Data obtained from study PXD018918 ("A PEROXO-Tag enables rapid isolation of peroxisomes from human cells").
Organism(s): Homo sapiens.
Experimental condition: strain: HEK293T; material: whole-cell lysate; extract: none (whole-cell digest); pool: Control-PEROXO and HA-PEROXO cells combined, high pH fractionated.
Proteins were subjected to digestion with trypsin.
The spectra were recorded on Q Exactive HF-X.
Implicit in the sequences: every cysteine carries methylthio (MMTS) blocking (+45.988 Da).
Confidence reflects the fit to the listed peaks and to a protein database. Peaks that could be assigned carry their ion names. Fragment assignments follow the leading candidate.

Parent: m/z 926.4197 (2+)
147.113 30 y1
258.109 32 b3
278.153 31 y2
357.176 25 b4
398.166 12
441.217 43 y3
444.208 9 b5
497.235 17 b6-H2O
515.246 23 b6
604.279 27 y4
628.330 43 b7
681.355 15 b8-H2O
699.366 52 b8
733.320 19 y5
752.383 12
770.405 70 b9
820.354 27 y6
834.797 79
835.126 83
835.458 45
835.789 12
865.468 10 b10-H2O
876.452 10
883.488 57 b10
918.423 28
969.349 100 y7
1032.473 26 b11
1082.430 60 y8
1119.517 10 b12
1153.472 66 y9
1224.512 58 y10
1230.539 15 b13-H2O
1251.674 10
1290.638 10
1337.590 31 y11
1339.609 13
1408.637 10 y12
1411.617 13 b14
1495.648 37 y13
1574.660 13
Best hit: DAAVSALAALCSEYYMK
Posterior probability: 99%
PTMs: only the fixed ones | Chemical formula: C80H126N18O26S3 | Calculated monoisotopic mass: 1850.8253 Da | Precursor mass error: -0.2 ppm | Bonds covered: 14 of 16 | Source protein: Tubulin-specific chaperone D (TBCD, Q9BTW9) | Location: 727-743 | Measured neutral mass: 1850.825 Da